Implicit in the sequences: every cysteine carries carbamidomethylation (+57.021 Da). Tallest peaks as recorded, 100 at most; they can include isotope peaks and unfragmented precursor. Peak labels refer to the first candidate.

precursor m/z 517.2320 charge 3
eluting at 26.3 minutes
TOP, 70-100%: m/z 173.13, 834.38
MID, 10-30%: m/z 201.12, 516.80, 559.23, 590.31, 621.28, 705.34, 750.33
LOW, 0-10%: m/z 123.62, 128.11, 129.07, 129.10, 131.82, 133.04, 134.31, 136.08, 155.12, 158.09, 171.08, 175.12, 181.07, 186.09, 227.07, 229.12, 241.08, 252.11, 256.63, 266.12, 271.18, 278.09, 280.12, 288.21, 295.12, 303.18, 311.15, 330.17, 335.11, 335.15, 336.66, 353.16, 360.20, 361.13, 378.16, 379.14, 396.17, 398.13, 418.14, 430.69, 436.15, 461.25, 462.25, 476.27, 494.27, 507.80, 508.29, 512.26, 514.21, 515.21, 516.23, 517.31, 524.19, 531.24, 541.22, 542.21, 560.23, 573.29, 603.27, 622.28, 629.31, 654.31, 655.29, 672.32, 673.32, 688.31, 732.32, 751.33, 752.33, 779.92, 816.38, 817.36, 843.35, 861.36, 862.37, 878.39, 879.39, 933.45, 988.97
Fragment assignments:
175.12: y1
303.18: y2
360.20: y3
461.25: y4
621.28: y5
311.15: y5^2
750.33: y6
878.39: y7
181.07: b1
295.12: b2
396.17: b3
559.23: b4
280.12: b4^2
672.32: b5
336.66: b5^2
158.09: y1-NH3
603.27: y5-H2O
732.32: y6-H2O
861.36: y7-NH3
430.69: y7-H2O^2
278.09: b2-NH3
378.16: b3-H2O
379.14: b3-NH3
541.22: b4-H2O
542.21: b4-NH3
655.29: b5-NH3
531.24: a4
418.14: int QEC
133.04: imm. C(cam)
136.08: imm. Y
462.25: y4+i
560.23: b4+i
622.28: y5+i
673.32: b5+i
751.33: y6+i
752.33: y6+2i
879.39: y7+i
Likeliest peptide: (carb)-HNTYLQECTGQR
Match probability: 90%
Formula: C62H96N22O23S | Calculated monoisotopic mass: 1548.6739 Da | Error: +0.1 ppm | Intensity explained: 27% | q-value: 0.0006

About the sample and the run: The protease here was trypsin. The instrument was Orbitrap Exploris 480, and the fragmentation method was HCD.